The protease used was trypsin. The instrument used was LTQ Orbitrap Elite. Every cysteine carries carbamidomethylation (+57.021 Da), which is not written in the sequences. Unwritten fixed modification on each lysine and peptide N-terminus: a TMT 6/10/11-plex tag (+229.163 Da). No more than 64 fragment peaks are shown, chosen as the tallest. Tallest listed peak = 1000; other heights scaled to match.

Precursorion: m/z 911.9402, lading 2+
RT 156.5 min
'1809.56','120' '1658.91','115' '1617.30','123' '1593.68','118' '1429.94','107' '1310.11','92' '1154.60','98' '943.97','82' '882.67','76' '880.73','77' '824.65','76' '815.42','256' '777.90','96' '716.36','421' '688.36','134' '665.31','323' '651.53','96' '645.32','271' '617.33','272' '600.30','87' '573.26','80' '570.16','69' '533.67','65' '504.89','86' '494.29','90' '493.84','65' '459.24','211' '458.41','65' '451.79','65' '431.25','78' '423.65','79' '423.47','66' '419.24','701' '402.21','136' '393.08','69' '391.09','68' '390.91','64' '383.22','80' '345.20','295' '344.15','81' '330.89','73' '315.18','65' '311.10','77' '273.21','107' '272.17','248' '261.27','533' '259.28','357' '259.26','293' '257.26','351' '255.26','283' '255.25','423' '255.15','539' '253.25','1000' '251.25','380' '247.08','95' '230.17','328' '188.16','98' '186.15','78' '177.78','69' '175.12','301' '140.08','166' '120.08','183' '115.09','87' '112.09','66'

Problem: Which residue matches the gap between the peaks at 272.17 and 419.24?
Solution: Taking the difference yields 147.07, in agreement with phenylalanine (F), residue mass 147.07.

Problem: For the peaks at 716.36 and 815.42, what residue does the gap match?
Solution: The peaks are 99.06 apart, matching valine (V) with residue mass 99.07.

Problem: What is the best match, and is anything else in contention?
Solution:
  DNWAVVEDMDFPR (confidence 90%)

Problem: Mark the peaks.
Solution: 112.09 [imm(R-NH3)]; 120.08 [imm(F)]; 175.12 [y1]; 230.17 [cleaved tag]; 255.15 [y2-NH3]; 272.17 [y2]; 344.15 [VED internal]; 345.20 [b1]; 402.21 [y3-NH3]; 419.24 [y3]; 431.25 [a2]; 459.24 [b2]; 617.33 [a3]; 645.32 [b3]; 665.31 [y5]; 688.36 [a4]; 716.36 [b4]; 815.42 [b5]

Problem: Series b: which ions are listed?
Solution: b1, b2, b3, b4 and b5.

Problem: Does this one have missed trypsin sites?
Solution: No missed cleavages.

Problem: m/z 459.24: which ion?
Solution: The m/z 459.24 peak is b2, meaning the first 2 residues (DN), charge 1+.

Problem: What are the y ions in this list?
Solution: y1, y2, y3 and y5.